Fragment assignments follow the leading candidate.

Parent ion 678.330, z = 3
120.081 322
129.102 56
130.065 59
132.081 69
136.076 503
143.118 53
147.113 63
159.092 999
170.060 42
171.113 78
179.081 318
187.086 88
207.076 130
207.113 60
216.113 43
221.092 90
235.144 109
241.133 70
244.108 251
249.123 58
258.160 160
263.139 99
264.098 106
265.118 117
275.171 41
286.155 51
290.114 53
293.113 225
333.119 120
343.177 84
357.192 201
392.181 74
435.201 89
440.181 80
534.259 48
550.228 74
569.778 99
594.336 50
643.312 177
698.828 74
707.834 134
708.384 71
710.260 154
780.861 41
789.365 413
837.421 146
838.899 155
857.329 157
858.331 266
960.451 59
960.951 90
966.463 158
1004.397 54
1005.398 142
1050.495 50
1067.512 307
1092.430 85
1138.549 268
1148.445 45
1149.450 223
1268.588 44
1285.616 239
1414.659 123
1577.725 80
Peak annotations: immonium W at 159.092; immonium Y at 136.076; y12++ at 789.365; immonium F at 120.081; b9 at 1067.512; y9 at 1138.549; internal-GW at 244.108; y10 at 1285.616; internal-YE at 293.113; b3 at 357.192; y10++ at 643.312; internal-WV-CO at 258.160; b8 at 966.463; y13++ at 838.899; y6 at 837.421; y11++ at 707.834; y11 at 1414.659; internal-YE-CO at 265.118; internal-VY-CO at 235.144; internal-VY at 263.139; y9++ at 569.778; y15++ 13C at 960.951; internal-GWV at 343.177; y12 at 1577.725; internal-YEF at 440.181; b2 at 171.113; y11-H2O++ at 698.828; internal-VYE at 392.181; y5 at 708.384; y1 at 147.113; y15++ at 960.451; y1-H2O at 129.102; a2 at 143.118; internal-WV at 286.155; y8-NH3 at 1050.495; y4 at 594.336; y8++ at 534.259; y10-NH3 at 1268.588; internal-GW-CO at 216.113
Hits:
1. LGWVYEFATEENQRYK 99%
Chemical formula: C94H133N23O28 | Theoretical neutral mass: 2031.9690 Da | Matched intensity: 71%

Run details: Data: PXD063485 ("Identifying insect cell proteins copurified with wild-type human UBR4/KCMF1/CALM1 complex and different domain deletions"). The biological source of the sample is Trichoplusia ni. Conditions of this sample: strain: High Five cells; material: purified recombinant human UBR4/KCMF1/CALM1 complex with copurified insect proteins; extract: HisTrap affinity and size-exclusion purification. Proteins were proteolysed with trypsin. Which instrument and fragmentation? Orbitrap Exploris 480 and HCD.